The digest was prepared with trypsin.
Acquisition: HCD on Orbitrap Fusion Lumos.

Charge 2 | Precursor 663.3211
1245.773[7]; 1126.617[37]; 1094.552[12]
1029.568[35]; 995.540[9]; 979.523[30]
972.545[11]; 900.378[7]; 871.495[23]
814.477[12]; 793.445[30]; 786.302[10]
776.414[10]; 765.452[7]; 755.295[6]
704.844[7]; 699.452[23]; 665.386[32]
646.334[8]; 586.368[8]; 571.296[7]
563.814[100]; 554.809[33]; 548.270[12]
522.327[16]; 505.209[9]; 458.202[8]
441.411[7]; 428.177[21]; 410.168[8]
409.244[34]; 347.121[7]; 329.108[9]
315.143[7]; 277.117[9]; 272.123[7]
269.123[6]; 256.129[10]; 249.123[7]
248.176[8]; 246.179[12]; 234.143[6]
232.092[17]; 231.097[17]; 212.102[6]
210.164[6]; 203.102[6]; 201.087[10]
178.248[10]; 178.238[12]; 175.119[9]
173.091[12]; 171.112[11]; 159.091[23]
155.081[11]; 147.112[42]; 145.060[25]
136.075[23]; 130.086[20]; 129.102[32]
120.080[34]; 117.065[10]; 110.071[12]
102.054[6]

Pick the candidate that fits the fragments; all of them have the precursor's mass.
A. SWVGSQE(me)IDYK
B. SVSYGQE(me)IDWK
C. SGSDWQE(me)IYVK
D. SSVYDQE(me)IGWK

The answer is C. Matched b and y ions per candidate: 1 for A, 1 for B, 11 for C and 1 for D.

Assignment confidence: probable, 90%
Peak labels: 117.065 is a2 | 129.102 is y1-H2O | 130.086 is y1-NH3 | 136.075 is immonium Y | 145.060 is b2 | 147.112 is y1 | 159.091 is immonium W | 232.092 is b3 | 246.179 is y2 | 329.108 is b4-H2O | 347.121 is b4 | 409.244 is y3 | 458.202 is int(WQE(me)) | 522.327 is y4 | 548.270 is int(QE(me)IY) | 665.386 is y5 | 776.414 is y6-NH3 | 786.302 is b7-H2O | 793.445 is y6 | 900.378 is b8-NH3 | 979.523 is y7 | 1094.552 is y8